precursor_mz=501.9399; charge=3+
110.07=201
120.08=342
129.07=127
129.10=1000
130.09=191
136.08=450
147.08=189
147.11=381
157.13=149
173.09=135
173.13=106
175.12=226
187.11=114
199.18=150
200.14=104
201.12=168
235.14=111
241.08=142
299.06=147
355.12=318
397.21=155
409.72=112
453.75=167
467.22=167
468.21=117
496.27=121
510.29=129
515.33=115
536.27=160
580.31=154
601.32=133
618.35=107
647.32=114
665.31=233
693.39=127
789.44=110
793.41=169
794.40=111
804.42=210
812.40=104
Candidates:
#1 QENLLLKEEIM(ox)K (secure, 99%)
Monoisotopic mass: 1502.8014 Da | Precursor mass error: -2.4 ppm | Matched intensity: 47% | Bond coverage: 6 of 11 | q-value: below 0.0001 | Protein match: MSP domain-containing protein (100114006, A0A7M7G1Q1) | Position in protein: 198-209 | Taxon: Nasonia vitripennis
Peak labels:
110.07=201 unassigned
120.08=342 unassigned
129.07=127 unassigned
129.10=1000 y1-H2O
130.09=191 y1-NH3
136.08=450 unassigned
147.08=189 unassigned
147.11=381 y1
157.13=149 unassigned
173.09=135 unassigned
173.13=106 unassigned
175.12=226 unassigned
187.11=114 unassigned
199.18=150 unassigned
200.14=104 unassigned
201.12=168 unassigned
235.14=111 unassigned
241.08=142 b2-NH3
299.06=147 unassigned
355.12=318 b3-NH3
397.21=155 y6++
409.72=112 unassigned
453.75=167 y7++
467.22=167 b4-H2O
468.21=117 b4-NH3
496.27=121 unassigned
510.29=129 y8++
515.33=115 unassigned
536.27=160 y4
580.31=154 unassigned
601.32=133 y5-CH4SO
618.35=107 unassigned
647.32=114 unassigned
665.31=233 y5
693.39=127 b6-H2O
789.44=110 unassigned
793.41=169 y6
794.40=111 unassigned
804.42=210 unassigned
812.40=104 unassigned

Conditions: Species sampled: Nasonia vitripennis. Proteins were digested with trypsin. Instrument for these spectra: Q Exactive HF.